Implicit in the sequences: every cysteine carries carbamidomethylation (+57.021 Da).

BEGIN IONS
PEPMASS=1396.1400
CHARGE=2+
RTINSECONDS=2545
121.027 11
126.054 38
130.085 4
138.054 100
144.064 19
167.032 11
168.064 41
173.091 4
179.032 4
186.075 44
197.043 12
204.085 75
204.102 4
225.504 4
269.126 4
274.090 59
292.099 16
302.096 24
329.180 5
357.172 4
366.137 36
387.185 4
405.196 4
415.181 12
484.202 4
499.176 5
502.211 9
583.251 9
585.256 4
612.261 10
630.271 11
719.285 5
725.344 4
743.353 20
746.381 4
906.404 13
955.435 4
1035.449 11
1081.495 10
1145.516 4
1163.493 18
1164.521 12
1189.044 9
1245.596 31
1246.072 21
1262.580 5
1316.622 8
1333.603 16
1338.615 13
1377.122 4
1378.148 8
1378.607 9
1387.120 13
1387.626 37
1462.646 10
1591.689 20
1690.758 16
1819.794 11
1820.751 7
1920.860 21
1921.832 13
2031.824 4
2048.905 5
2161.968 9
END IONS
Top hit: DADLSQLQTEVEEAVQECRNAEEK
Confidence: secure, 99%
Mods: only the fixed ones; Molecular formula: C112H183N33O48S; Monoisotopic mass: 2790.2614 Da; Precursor mass error: +1.5 ppm; Backbone bonds with an ion: 18 of 23; Source protein: Myosin-7 (MYH7, P12883); Species: Homo sapiens; Precursor neutral mass: 2790.265 Da
Labelled peaks: 130.09 (y1-NH3+); 302.10 (b3+); 329.18 (int. LSQ); 357.17 (int. VQE); 387.19 (y3-H2O+); 405.20 (y3+); 415.18 (b4+); 484.20 (b5-H2O+); 502.21 (b5+); 612.26 (b6-H2O+); 630.27 (b6+); 725.34 (b7-H2O+); 743.35 (b7+); 746.38 (y6+); 906.40 (y7+); 955.44 (b9-NH3+); 1035.45 (y8+); 1081.50 (y18++); 1145.52 (y19++); 1163.49 (y9+); 1189.04 (y20++); 1245.60 (y21++); 1262.58 (y10+); 1333.60 (y11+); 1338.62 (y23++); 1387.12 (precursor-H2O++); 1387.63 (precursor-NH3++); 1462.65 (y12+); 1591.69 (y13+); 1690.76 (y14+); 1819.79 (y15+); 1920.86 (y16+); 2048.91 (y17+); 2161.97 (y18+)

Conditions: The origin of the sample is Homo sapiens. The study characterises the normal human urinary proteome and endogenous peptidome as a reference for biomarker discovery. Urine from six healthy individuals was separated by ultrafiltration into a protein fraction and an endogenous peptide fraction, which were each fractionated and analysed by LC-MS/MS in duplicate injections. Experimental condition: material: urine; clinical group: healthy; extract: endogenous peptide fraction (ultrafiltrate); fraction: fraction 6; method: LC-MS/MS, Q Exactive. Fragmentation used: HCD.